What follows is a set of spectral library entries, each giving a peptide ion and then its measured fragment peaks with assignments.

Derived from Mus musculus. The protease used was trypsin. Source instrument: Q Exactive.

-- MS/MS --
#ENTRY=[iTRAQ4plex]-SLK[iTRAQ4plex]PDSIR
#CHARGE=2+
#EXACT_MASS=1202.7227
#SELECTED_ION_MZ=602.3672
'101.088' '2'
'110.071' '6'
'112.087' '3' = R-NH3 immonium
'113.071' '2'
'130.097' '2'
'145.108' '24' = tag ion
'157.108' '3' = y1-H2O
'158.092' '9' = y1-NH3
'163.119' '9'
'173.128' '11' = internal SI-CO
'175.119' '59' = y1
'201.123' '5' = internal SI
'204.146' '8' = a1
'213.087' '3' = internal PD
'228.182' '12'
'232.140' '17' = b1
'271.176' '4' = y2-NH3
'282.108' '2' = internal PDS-H2O
'288.203' '6' = y2
'291.215' '10'
'300.119' '8' = internal PDS
'301.199' '16'
'309.215' '5'
'317.231' '3' = a2
'340.196' '2'
'345.225' '9' = b2
'357.224' '4' = y3-H2O
'358.208' '4' = y3-NH3
'366.254' '2'
'367.197' '4'
'369.272' '4'
'370.256' '3' = internal K[iTRAQ4plex]P
'375.235' '91' = y3
'378.247' '5'
'385.207' '4'
'386.253' '2'
'386.289' '5' = internal LK[iTRAQ4plex]
'395.191' '3'
'413.202' '2' = internal PDSI
'414.283' '8'
'415.255' '22' = b5++
'420.167' '5'
'430.260' '6' = y6++
'444.773' '3'
'445.325' '3'
'449.765' '3' = b6-H2O++
'455.310' '8'
'458.771' '9' = b6++
'473.236' '6' = y4-NH3
'473.320' '26'
'485.283' '4' = internal K[iTRAQ4plex]PD
'486.802' '4' = y7++
'487.337' '3'
'490.258' '3' = y4
'491.275' '2'
'501.315' '4'
'506.308' '3' = b7-H2O++
'515.312' '2' = b7++
'521.313' '3'
'527.282' '3'
'530.317' '5'
'541.810' '2'
'569.304' '2' = y5-H2O
'570.288' '10' = y5-NH3
'572.356' '4'
'587.315' '49' = y5
'587.357' '2'
'589.429' '12' = a3
'592.364' '3'
'593.363' '7' = prec-H2O++
'598.367' '2' = internal LK[iTRAQ4plex]PD
'599.414' '2' = b3-H2O
'616.420' '2'
'617.422' '27' = b3
'667.391' '3'
'685.400' '12'
'754.422' '4'
'772.432' '3'
'799.479' '2'
'817.406' '2'
'828.496' '3'
'829.503' '16' = b5
'842.489' '2' = y6-NH3
'857.525' '2'
'859.512' '11' = y6
'867.508' '3'
'885.516' '5'
'898.529' '5' = b6-H2O
'915.526' '3'
'916.535' '4' = b6
'972.596' '15' = y7
'999.595' '5'
'1024.592' '2'
'1029.616' '4' = b7
'1041.618' '18'
'1058.512' '2'
'1058.640' '3'
'1059.628' '100'
'1069.613' '4'
'1070.617' '5'
Chance of being right: 99%

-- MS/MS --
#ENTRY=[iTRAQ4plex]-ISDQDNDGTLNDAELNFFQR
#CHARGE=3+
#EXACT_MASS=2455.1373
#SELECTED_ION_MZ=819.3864
'101.071' '17' = Q immonium
'102.055' '14' = E immonium
'110.071' '16'
'120.081' '26' = F immonium
'136.076' '18'
'145.108' '30' = tag ion
'145.114' '10'
'158.093' '13' = y1-NH3
'159.077' '8' = internal GT
'159.092' '15'
'163.119' '9'
'169.133' '10'
'175.119' '79' = y1
'178.212' '23'
'183.113' '8'
'187.144' '10' = internal TL-CO
'195.077' '8'
'201.087' '12' = internal AE
'201.124' '13'
'211.108' '10'
'215.139' '17' = internal TL
'217.082' '9'
'226.119' '9'
'228.134' '33' = internal LN
'229.119' '10'
'230.077' '32' = internal DN
'234.124' '12' = internal NF-CO
'244.093' '12' = internal DQ
'251.150' '23'
'256.092' '13'
'258.109' '8'
'258.193' '37' = b1
'260.136' '9'
'262.118' '12' = internal NF
'269.124' '11'
'276.135' '13' = internal FQ
'286.151' '22' = y2-NH3
'291.215' '26'
'295.145' '8' = internal FF
'297.119' '38'
'301.114' '19' = internal NDA
'303.177' '27' = y2
'335.148' '8'
'343.162' '19' = internal LND
'345.227' '11' = b2
'357.177' '9' = internal ELN
'369.178' '12'
'378.184' '9'
'397.172' '21'
'398.219' '11'
'430.156' '12' = internal NDAE
'432.115' '9'
'449.192' '12'
'450.248' '43' = y3
'460.253' '100' = b3
'466.708' '14'
'486.239' '10'
'496.242' '9'
'519.290' '12'
'523.239' '11'
'528.225' '15'
'537.231' '8'
'578.306' '21'
'588.313' '39' = b4
'597.316' '38' = y4
'646.356' '10'
'649.344' '25'
'667.353' '10'
'672.334' '19'
'694.332' '17' = y5-NH3
'703.338' '65' = b5
'711.357' '73' = y5
'762.426' '17'
'775.356' '14'
'798.449' '14'
'807.413' '11' = y6-NH3
'817.383' '31' = b6
'824.442' '86' = y6
'868.441' '8'
'890.486' '14'
'915.385' '11' = b7-NH3
'932.409' '53' = b7
'935.469' '11' = y7-H2O
'945.512' '19'
'953.483' '61' = y7
'972.478' '19'
'989.434' '31' = b8
'1024.519' '63' = y8
'1026.552' '20'
'1055.440' '15'
'1072.464' '48' = b9-H2O
'1090.476' '20' = b9
'1112.505' '9'
'1139.546' '31' = y9
'1200.146' '8'
'1236.562' '12' = y10-NH3
'1253.591' '53' = y10
'1323.687' '8'
'1366.678' '16' = y11
'1993.822' '8'
Chance of being right: 99%

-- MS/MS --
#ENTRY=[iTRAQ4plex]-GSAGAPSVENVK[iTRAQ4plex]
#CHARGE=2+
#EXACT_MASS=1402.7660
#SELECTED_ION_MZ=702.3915
'110.071' '44'
'126.055' '7'
'133.043' '12'
'136.061' '8'
'136.076' '11'
'138.055' '10'
'145.108' '50' = tag ion
'149.583' '6'
'149.593' '7'
'149.602' '6'
'149.612' '15'
'149.645' '16'
'149.654' '8'
'149.675' '6'
'158.092' '17'
'163.118' '24'
'167.081' '5'
'175.119' '45'
'178.209' '16'
'179.064' '15'
'181.069' '8'
'182.072' '9'
'185.092' '8'
'188.152' '7'
'202.130' '14' = b1
'216.146' '7'
'223.155' '12'
'228.183' '13'
'232.141' '17'
'244.177' '6'
'245.173' '8'
'253.093' '7'
'261.168' '10' = a2
'266.150' '8' = internal PSV-H2O
'273.168' '15'
'282.168' '16'
'284.160' '6' = internal PSV
'288.204' '6'
'289.162' '16' = b2
'291.214' '84' = y1
'295.181' '7'
'331.173' '15'
'332.205' '20' = a3
'335.221' '6'
'348.166' '5'
'360.199' '30' = b3
'361.181' '26'
'366.174' '7'
'378.248' '10'
'388.269' '8'
'389.224' '5' = a4
'390.284' '32' = y2
'395.251' '7'
'401.263' '7'
'413.201' '7' = internal PSVE
'417.221' '100' = b4
'429.258' '21'
'460.215' '12'
'460.264' '31' = a5
'471.211' '6'
'472.297' '6'
'487.300' '7' = y3-NH3
'488.258' '69' = b5
'500.295' '47'
'504.326' '27' = y3
'527.245' '10' = internal PSVEN
'533.230' '11'
'572.317' '6'
'589.353' '8'
'603.343' '10'
'610.339' '6'
'631.338' '18'
'633.368' '24' = y4
'642.330' '7'
'653.417' '7'
'654.335' '9' = b7-H2O
'672.346' '8' = b7
'693.881' '6' = prec-NH3++
'708.369' '7'
'722.357' '8'
'732.442' '6' = y5
'813.372' '6'
'819.470' '9' = y6
'892.381' '10'
'893.385' '20'
'899.507' '6'
'900.452' '9' = b9
'916.524' '58' = y7
'932.500' '7'
'987.560' '6' = y8
'1008.412' '14'
'1014.499' '6' = b10
'1019.538' '15'
'1044.578' '11' = y9
'1121.495' '9'
'1132.619' '9'
'1258.534' '19'
'1259.553' '14'
'1259.695' '6'
'1260.688' '20'
Chance of being right: 99%

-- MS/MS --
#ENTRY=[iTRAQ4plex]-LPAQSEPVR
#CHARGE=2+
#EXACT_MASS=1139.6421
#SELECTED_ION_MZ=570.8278
'110.071' '19'
'112.087' '7' = R-NH3 immonium
'134.027' '2'
'136.076' '15'
'141.102' '3'
'145.108' '37' = tag ion
'145.114' '5'
'157.109' '4' = y1-H2O
'158.092' '10' = y1-NH3
'161.038' '3'
'163.118' '4'
'169.097' '3'
'169.133' '3'
'171.113' '4'
'175.119' '43' = y1
'179.049' '7'
'183.149' '2'
'198.087' '3'
'201.124' '3'
'212.103' '3'
'216.098' '9'
'228.182' '3'
'230.198' '9' = a1
'245.125' '8'
'251.102' '15'
'254.125' '5'
'255.145' '2'
'258.193' '11' = b1
'262.151' '8'
'272.135' '3'
'276.150' '3'
'288.203' '24'
'291.215' '32'
'297.155' '6' = internal PAQ
'299.138' '6'
'313.135' '6'
'336.706' '3'
'344.204' '7'
'354.213' '9' = y3-NH3
'355.172' '2'
'362.670' '2'
'364.170' '3'
'371.240' '16' = y3
'372.199' '23'
'385.232' '14'
'388.232' '3'
'390.283' '6'
'396.167' '3'
'399.210' '3'
'438.284' '5'
'439.286' '11'
'442.233' '3' = y8++
'454.770' '3'
'462.269' '5'
'463.283' '3'
'474.214' '3'
'477.317' '5'
'488.204' '4'
'495.221' '3'
'501.315' '3'
'513.230' '4' = internal PAQSE
'541.307' '3'
'548.354' '5'
'548.814' '14'
'561.823' '11' = prec-H2O++
'587.316' '8' = y5
'588.350' '7'
'597.270' '3'
'618.268' '3'
'625.265' '5'
'650.403' '4'
'651.397' '4'
'672.405' '16'
'679.390' '3'
'715.374' '8' = y6
'717.391' '5'
'726.359' '3'
'728.321' '9'
'746.456' '4'
'747.454' '7'
'748.406' '4'
'751.446' '6'
'752.435' '6'
'766.421' '7'
'769.457' '57'
'786.410' '12' = y7
'818.437' '9'
'851.509' '6'
'865.454' '3' = y8-H2O
'866.438' '5' = y8-NH3
'879.507' '3'
'883.463' '100' = y8
'891.385' '6'
'897.429' '3'
'908.530' '4'
'938.542' '4' = a8
'966.539' '4' = b8
'984.553' '3'
'996.551' '26'
'998.537' '3'
Chance of being right: 98%

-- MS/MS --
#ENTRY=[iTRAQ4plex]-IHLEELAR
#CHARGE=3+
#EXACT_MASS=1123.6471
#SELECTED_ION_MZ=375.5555
'102.055' '21' = E immonium
'110.071' '72' = H immonium
'112.087' '7' = R-NH3 immonium
'120.081' '10'
'129.102' '3'
'130.050' '2'
'130.097' '3'
'133.097' '3'
'135.080' '16'
'136.076' '9'
'143.109' '3'
'144.106' '2'
'145.108' '31' = tag ion
'145.114' '8'
'147.113' '4'
'152.107' '6'
'153.091' '4'
'157.108' '3' = y1-H2O
'157.133' '7' = internal LA-CO
'158.092' '36' = y1-NH3
'162.134' '4'
'163.119' '3'
'170.118' '58'
'173.129' '5'
'175.119' '100' = y1
'183.131' '4'
'184.132' '91'
'185.128' '8' = internal LA
'186.124' '6'
'187.108' '3'
'188.128' '3'
'188.151' '6'
'195.077' '3'
'197.128' '10'
'198.130' '21' = b2++
'199.180' '3'
'201.123' '4'
'207.138' '5'
'208.133' '3'
'211.119' '4'
'213.087' '3'
'215.139' '23' = internal LE-CO
'216.182' '2'
'218.161' '6'
'223.155' '5' = internal HL-CO
'225.123' '4' = internal LE-H2O
'228.146' '2' = y2-H2O
'229.129' '38' = y2-NH3
'230.148' '4'
'230.197' '9' = a1
'231.098' '8' = internal EE-CO
'232.141' '2'
'240.675' '2'
'241.082' '8' = internal EE-H2O
'243.134' '14' = internal LE
'246.156' '48' = y2
'251.151' '5' = internal HL
'254.673' '3' = b3++
'258.193' '19' = b1
'259.092' '21' = internal EE
'260.136' '9'
'271.177' '3'
'274.152' '4'
'276.150' '5'
'278.175' '8'
'280.179' '3'
'288.203' '3'
'289.005' '3'
'291.214' '16'
'301.199' '4'
'302.175' '3'
'303.178' '7'
'304.191' '9'
'308.160' '3'
'319.193' '7' = b4++
'324.202' '5'
'326.171' '4'
'328.191' '3'
'342.213' '11' = y3-NH3
'347.204' '6'
'348.182' '3'
'354.166' '14' = internal LEE-H2O
'359.240' '47' = y3
'367.257' '15' = a2
'372.176' '8' = internal LEE
'378.247' '3'
'395.252' '53' = b2
'401.287' '5'
'470.272' '21' = y4-H2O
'471.254' '3' = y4-NH3
'488.282' '47' = y4
'508.338' '3' = b3
'518.277' '3'
'557.344' '4'
'581.306' '5'
'599.315' '25' = y5-H2O
'617.325' '46' = y5
'627.309' '3'
'637.381' '4' = b4
'730.409' '6' = y6
Chance of being right: 99%

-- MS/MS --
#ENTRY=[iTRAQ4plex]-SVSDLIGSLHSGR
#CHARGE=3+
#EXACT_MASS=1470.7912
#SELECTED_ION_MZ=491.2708
'101.071' '3'
'102.055' '7'
'110.071' '28' = H immonium
'119.049' '4'
'120.081' '52'
'130.065' '3'
'133.061' '7'
'136.076' '100'
'145.108' '28' = tag ion
'156.076' '3'
'158.092' '6' = y1-NH3
'159.092' '11'
'163.118' '6'
'173.128' '3'
'175.119' '25' = y1
'196.060' '3'
'211.144' '3'
'213.087' '3'
'216.146' '7'
'216.182' '4'
'228.182' '4'
'228.619' '9' = y4++
'230.113' '8'
'230.198' '3'
'232.140' '7' = b1
'244.177' '16'
'246.156' '17'
'251.150' '3'
'258.193' '5'
'260.155' '3'
'273.168' '4'
'276.134' '3'
'287.180' '4'
'289.213' '4'
'291.215' '80'
'292.178' '5'
'319.172' '10' = y3
'331.210' '4' = b2
'348.236' '3'
'355.719' '5'
'372.237' '6'
'378.245' '5'
'386.251' '7'
'387.211' '6'
'390.284' '4'
'391.246' '10'
'402.247' '10'
'404.298' '8'
'405.259' '7'
'408.273' '19'
'419.273' '6'
'438.283' '13'
'442.241' '7'
'452.275' '4'
'456.230' '12' = y4
'466.241' '4'
'472.272' '5'
'475.337' '6'
'476.294' '7'
'488.258' '4'
'499.336' '4'
'500.339' '5'
'508.251' '6'
'515.257' '4' = b4-H2O
'516.253' '31'
'519.305' '43'
'531.266' '3'
'533.269' '51' = b4
'539.331' '8'
'555.326' '7'
'561.300' '8'
'566.343' '15'
'569.314' '3' = y5
'577.310' '4'
'590.380' '4'
'607.333' '3'
'618.374' '28'
'625.343' '5'
'637.295' '4'
'646.353' '19' = b5
'651.322' '7'
'656.349' '4' = y6
'661.403' '8'
'668.417' '5'
'679.317' '22'
'679.426' '3'
'695.358' '3' = y7-H2O
'700.411' '3'
'701.421' '4'
'713.369' '26' = y7
'719.421' '3'
'723.410' '4'
'747.416' '30'
'766.334' '3'
'792.400' '10'
'826.449' '4' = y8
'835.494' '3'
'836.423' '3'
'836.497' '10'
'838.466' '4'
Chance of being right: 99%